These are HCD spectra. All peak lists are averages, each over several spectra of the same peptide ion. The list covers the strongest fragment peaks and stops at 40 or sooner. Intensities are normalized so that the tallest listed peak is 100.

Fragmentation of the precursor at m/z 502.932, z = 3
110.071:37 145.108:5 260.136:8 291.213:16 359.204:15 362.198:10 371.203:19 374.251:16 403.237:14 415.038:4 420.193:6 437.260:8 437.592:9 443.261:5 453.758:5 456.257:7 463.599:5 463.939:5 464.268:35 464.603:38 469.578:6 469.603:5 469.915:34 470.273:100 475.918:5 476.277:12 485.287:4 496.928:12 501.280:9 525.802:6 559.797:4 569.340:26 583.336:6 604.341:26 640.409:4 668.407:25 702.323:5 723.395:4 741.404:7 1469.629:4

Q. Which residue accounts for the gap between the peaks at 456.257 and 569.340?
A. Peak-to-peak difference 113.083; matches leucine or isoleucine (L/I), residue mass 113.084.

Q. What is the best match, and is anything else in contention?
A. [iTRAQ4plex]-DVPIVHTET[Phospho]K[iTRAQ4plex] (0.98)

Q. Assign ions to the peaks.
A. [(110.07, "immonium H"), (145.11, "whole tag"), (260.14, "b1"), (291.21, "y1"), (359.20, "b2"), (371.20, "y5-H3PO4^2+"), (374.25, "y2-H3PO4"), (403.24, "b6^2+"), (420.19, "y5^2+"), (453.76, "b7^2+"), (456.26, "b3"), (470.27, "precursor-H3PO4^3+"), (496.93, "precursor-H2O^3+"), (525.80, "y8-H3PO4^2+"), (559.80, "b9-H3PO4^2+"), (569.34, "b4"), (604.34, "y4-H3PO4"), (640.41, "a5"), (668.41, "b5"), (702.32, "y4"), (741.40, "y5-H3PO4")]

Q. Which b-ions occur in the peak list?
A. b1, b2, b3, b4, b5, b6 and b7.

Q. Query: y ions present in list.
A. y1, y4 and y5.

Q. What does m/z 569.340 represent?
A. Assignment for m/z 569.340: b4, i.e. the first 4 residues (DVPI), charge 1+.